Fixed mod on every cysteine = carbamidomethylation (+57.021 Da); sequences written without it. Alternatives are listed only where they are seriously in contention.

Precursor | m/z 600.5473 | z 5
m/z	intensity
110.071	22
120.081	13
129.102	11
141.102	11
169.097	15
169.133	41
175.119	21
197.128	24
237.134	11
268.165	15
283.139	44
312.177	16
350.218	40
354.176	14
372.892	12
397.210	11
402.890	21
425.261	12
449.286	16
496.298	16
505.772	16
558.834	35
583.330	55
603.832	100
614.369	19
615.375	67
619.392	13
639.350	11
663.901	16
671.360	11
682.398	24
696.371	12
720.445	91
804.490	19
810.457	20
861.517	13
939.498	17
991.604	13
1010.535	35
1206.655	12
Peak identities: [(175.119, "y1 +R"), (312.177, "y2 +H"), (425.261, "y3 +L"), (496.298, "y4 +A"), (583.330, "y5 +S"), (682.398, "y6 +V"), (810.457, "y7 +Q"), (939.498, "y8 +E"), (1010.535, "y9 +A"), (505.772, "y9^2"), (1206.655, "y11 +PV"), (603.832, "y11^2"), (402.890, "y11^3"), (639.350, "y12^2 +A"), (696.371, "y13^2 +N"), (350.218, "b3 +IVH"), (449.286, "b4 +V"), (619.392, "b6 +GL"), (558.834, "b10^2"), (372.892, "b10^3"), (615.375, "b11^2 +I"), (663.901, "b12^2 +P"), (720.445, "b13^2 +L"), (804.490, "b15^2 +PA"), (861.517, "b16^2 +N"), (141.102, "internal-PA-CO"), (169.097, "internal-PA"), (169.133, "internal-PV-CO"), (197.128, "internal-PV"), (237.134, "internal-VH"), (268.165, "internal-APV"), (283.139, "internal-PAN"), (354.176, "internal-PANA"), (397.210, "internal-PVAE"), (110.071, "imm(H)")]
Ranking:
* IVHVGLVQNRIPLPANAPVAEQVSALHR [99%]
Precursor mass error: +0.4 ppm
Intensity explained: 93%
Bond coverage: 19 of 27
Source protein: Beta-ureidopropionase (UPB1, Q9UBR1)
Taxon: Homo sapiens
Observed mass: 2997.700 Da
Order not fixed by the main ion series: I1-H3, G5-L6, V7-R10, P14-A15, P18-V19

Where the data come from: The sample was sourced from Homo sapiens. Protease for the digest: trypsin. Fragmentation by HCD.